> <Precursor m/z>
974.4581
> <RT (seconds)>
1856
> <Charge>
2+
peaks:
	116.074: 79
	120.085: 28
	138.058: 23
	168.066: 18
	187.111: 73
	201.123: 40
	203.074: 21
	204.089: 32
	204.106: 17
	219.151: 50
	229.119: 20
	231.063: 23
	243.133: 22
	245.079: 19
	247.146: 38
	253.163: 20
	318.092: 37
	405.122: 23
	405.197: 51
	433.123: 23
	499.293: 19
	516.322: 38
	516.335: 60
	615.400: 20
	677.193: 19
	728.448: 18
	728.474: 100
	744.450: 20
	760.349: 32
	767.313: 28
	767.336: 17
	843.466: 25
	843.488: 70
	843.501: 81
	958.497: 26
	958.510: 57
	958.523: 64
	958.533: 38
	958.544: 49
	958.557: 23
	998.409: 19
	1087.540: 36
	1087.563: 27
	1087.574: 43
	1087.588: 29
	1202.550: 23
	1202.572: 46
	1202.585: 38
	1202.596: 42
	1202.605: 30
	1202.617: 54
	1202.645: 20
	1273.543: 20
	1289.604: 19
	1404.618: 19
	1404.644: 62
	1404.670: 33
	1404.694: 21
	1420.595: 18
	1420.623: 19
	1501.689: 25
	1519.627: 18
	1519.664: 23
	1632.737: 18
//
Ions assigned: y2 187.11, a2 219.15, b2 247.15, int(DSD) 318.09, int(DSDD) 433.12, b4-17 499.29, b4 516.34, b5 615.40, b6 728.47, b13^2 760.35, b7 843.50, b8 958.53, b9 1087.57, b10 1202.61, b12 1404.67, b13-18 1501.69, b13 1519.66
Leading candidate: VFLRVLDDEDSDDLEAP
Probability correct: 99%
Molecular formula: C84H130N20O33; Theoretical neutral mass: 1946.9109 Da; Precursor error: -4.8 ppm; Intensity explained: 34%; Cleavages seen: 11 of 16; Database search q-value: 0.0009; Species: Homo sapiens; Observed mass: 1946.902 Da; Order not shown by the fragments: V1-F2, L3-R4, S11-D12, L14-E15, A16-P17

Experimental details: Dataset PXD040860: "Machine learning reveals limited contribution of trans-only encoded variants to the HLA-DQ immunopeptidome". organism=Homo sapiens. Sample details: run type: fraction series; strain: IHW09084; material: HLA-homozygous B lymphoblastoid cells; medium: RPMI with 15% fetal bovine serum and sodium pyruvate; extract: HLA-DQ-bound peptides (SPVL3 antibody affinity eluate); fraction: RP-HPLC fraction 23. The workflow contained no protease digestion step. Which instrument? TripleTOF 5600.